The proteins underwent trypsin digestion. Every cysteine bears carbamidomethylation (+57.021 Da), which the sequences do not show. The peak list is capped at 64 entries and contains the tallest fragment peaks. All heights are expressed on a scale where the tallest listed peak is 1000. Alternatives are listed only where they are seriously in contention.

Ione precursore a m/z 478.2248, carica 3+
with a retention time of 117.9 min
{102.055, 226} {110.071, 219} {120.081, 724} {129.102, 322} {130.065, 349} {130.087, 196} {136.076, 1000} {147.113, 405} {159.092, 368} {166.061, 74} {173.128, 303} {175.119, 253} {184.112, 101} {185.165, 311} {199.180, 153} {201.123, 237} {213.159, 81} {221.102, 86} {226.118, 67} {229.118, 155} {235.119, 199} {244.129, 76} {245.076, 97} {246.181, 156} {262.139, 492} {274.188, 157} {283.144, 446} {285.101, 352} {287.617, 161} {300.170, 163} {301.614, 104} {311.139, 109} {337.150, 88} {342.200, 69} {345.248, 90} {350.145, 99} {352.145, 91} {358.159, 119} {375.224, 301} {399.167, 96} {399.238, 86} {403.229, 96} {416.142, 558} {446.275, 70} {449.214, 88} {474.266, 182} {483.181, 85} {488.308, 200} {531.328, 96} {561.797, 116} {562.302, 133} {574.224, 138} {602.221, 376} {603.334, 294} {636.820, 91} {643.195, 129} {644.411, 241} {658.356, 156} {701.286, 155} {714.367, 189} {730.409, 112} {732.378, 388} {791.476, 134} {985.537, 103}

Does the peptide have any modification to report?
Yes. Mods: oxidation on M1.

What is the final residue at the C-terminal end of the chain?
K = lysine.

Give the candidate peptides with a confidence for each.
- M(ox)HMWVEDLLDK, probability 0.98

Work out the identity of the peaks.
imm(E) 102.06, imm(H) 110.07, y1-H2O 129.10, y1-NH3 130.09, y1 147.11, imm(W) 159.09, b2-CH4SO 221.10, y2-H2O 244.13, y2 262.14, b2 285.10, b4^2+ 301.61, int(DLL) 342.20, b3-CH4SO 352.15, int(EDL) 358.16, y3 375.22, b3 416.14, y4 488.31, a4 574.22, b4 602.22, y5 603.33, b5 701.29, y6-H2O 714.37, y6 732.38

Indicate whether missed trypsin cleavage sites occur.
It has none.

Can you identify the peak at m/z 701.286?
m/z 701.286 is assigned as b5, that is, the first 5 residues (MHMWV), charge 1+.